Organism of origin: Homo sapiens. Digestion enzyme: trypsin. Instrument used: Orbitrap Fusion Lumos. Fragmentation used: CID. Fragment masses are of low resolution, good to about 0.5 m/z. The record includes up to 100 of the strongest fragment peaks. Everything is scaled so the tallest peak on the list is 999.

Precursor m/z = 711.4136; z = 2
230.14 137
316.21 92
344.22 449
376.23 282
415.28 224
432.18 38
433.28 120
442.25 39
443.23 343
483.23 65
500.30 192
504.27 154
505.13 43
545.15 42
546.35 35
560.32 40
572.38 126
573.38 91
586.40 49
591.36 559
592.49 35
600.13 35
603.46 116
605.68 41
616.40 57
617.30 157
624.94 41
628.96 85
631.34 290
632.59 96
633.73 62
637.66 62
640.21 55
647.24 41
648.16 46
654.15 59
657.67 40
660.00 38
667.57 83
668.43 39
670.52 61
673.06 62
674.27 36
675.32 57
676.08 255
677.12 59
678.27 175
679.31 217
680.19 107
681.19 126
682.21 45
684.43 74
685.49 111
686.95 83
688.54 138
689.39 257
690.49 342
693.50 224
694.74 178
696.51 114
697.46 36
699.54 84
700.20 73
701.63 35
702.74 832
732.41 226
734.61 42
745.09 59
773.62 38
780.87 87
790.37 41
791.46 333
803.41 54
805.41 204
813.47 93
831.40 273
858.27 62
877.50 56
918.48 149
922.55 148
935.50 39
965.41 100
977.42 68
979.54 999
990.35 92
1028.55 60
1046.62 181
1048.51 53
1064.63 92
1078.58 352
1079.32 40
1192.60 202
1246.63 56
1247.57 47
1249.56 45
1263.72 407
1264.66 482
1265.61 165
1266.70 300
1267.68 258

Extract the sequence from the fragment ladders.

At charge 2+, a precursor m/z of 711.4136 gives a neutral mass of 1420.813 Da.

We read the y series from the C-terminus, starting from water plus a proton (19.018):
y1 376.23: +357.21 = K(+229.16)
y2 504.27: +128.04 = Q
y3 591.36: +87.09 = S
y4 690.49: +99.13 = V
y5 791.46: +100.97 = T
y6 922.55: +131.09 = M
y7 979.54: +56.99 = G
y8 1078.58: +99.04 = V
Going from the last y ion to the whole peptide (MH+): 343.24 = N with the terminal +229.16

b ladder, starting at 1.007 for a proton, read from the N-terminus:
b1 344.22: +343.21 = N with the terminal +229.16
b2 443.23: +99.01 = V
b3 500.30: +57.07 = G
b4 631.34: +131.04 = M
b5 732.41: +101.07 = T
b6 831.40: +98.99 = V
b7 918.48: +87.08 = S
b8 1046.62: +128.14 = Q
Mass difference, last b ion to MH+ minus H2O: 357.19 = K(+229.16)

The peptide (tmt)-NVGMTVSQK(tmt) is the match, with a theoretical mass of 1420.811 Da.

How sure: confident, 99%
Peak identities: y1 (376.23), y2 (504.27), y3 (591.36), y4 (690.49), y5 (791.46), y6 (922.55), y7 (979.54), y8 (1078.58), b1 (344.22), b2 (443.23), b3 (500.30), b4 (631.34), b5 (732.41), b6 (831.40), b7 (918.48), b8 (1046.62), b3-NH3 (483.23), b6-H2O (813.47), b8-H2O (1028.55), a1 (316.21), a2 (415.28), precursor-H2O++ (702.74), y2 13C (505.13), y3 13C (592.49)